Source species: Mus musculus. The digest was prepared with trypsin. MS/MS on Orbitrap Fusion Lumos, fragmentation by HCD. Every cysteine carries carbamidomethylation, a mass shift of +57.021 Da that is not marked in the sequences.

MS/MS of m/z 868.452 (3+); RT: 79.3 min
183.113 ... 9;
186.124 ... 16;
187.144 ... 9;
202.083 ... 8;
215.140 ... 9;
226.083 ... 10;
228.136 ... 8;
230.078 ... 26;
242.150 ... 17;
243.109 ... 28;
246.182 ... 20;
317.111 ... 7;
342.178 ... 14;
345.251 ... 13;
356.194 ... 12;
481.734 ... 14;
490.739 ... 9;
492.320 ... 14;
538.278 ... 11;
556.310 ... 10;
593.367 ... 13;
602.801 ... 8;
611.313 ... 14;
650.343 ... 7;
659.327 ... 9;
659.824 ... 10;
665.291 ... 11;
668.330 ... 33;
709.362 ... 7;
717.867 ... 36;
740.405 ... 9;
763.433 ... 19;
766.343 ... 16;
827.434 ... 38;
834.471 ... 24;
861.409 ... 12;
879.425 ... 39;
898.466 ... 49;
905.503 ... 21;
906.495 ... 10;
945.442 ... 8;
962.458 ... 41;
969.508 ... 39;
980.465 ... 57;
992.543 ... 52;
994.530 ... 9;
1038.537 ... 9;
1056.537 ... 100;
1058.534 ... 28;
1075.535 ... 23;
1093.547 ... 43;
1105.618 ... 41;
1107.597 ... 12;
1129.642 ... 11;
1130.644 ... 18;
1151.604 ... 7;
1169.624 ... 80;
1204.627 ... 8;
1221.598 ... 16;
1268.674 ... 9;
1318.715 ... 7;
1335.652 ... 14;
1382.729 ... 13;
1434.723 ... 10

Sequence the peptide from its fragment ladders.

In neutral form, the 3+ precursor at m/z 868.452 has a mass of 2602.334 Da.

The y series is read from the C-terminus and starts from water plus a proton (19.018):
y2 246.182: +227.164 = possibly K + V
y3 345.251: +99.069 = V
y4 492.320: +147.069 = F
y5 593.367: +101.047 = T
y6 740.405: +147.038 = M(+15.99)
y7 827.434: +87.029 = S
y8 898.466: +71.032 = A
y9 969.508: +71.042 = A
y10 1056.537: +87.029 = S
y11 1169.624: +113.087 = L/I
y12 1268.674: +99.050 = V
y13 1382.729: +114.055 = N
Spacing between the final y ion and MH+: 1220.61 = a gap that this step does not resolve

b-ion series, N-terminus onward, starting at 1.007 (a proton):
b2 230.078: +229.071 = possibly D + N
b3 317.111: +87.033 = S
b? 665.291: +348.180 = a gap that this step does not resolve
b? 766.343: +101.052 = T
b? 879.425: +113.082 = L/I
b? 980.465: +101.040 = T
b? 1093.547: +113.082 = L/I
b? 1221.598: +128.051 = Q
b? 1335.652: +114.054 = N
b? 1434.723: +99.071 = V

Reading, N- to C-terminus: [229.071 Da]S[348.180 Da]TLTLQNVLSAASM(ox)TFV[227.164 Da] (unresolved stretches are given as masses). I and L are not distinguished.

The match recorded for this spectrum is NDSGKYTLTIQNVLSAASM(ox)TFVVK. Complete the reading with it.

229.071 Da is ND, whose residues add up to 229.070.
348.180 Da is GKY, whose residues add up to 348.180.
227.164 Da is VK, whose residues add up to 227.163.
Peptide mass: 2602.331 Da (calculated).

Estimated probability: 99%
Annotation:
246.182,y2+ +VK
345.251,y3+ +V
492.320,y4+ +F
593.367,y5+ +T
740.405,y6+ +M(ox)
827.434,y7+ +S
898.466,y8+ +A
969.508,y9+ +A
1056.537,y10+ +S
1169.624,y11+ +L
1268.674,y12+ +V
1382.729,y13+ +N
230.078,b2+ +ND
317.111,b3+ +S
665.291,b6+ +GKY
766.343,b7+ +T
879.425,b8+ +L
980.465,b9+ +T
490.739,b9++
1093.547,b10+ +I
1221.598,b11+ +Q
611.313,b11++
1335.652,b12+ +N
668.330,b12++
1434.723,b13+ +V
717.867,b13++
763.433,y7-CH4SO+
834.471,y8-CH4SO+
992.543,y10-CH4SO+
1038.537,y10-H2O+
1151.604,y11-H2O+
861.409,b8-H2O+
962.458,b9-H2O+
481.734,b9-H2O++
1075.535,b10-H2O+
538.278,b10-H2O++
602.801,b11-NH3++
659.327,b12-H2O++
659.824,b12-NH3++
709.362,b13-NH3++
202.083,a2+
186.124,GK internal
187.144,TL-CO internal
215.140,TL internal
242.150,IQ internal
243.109,QN internal
342.178,QNV internal
356.194,IQN internal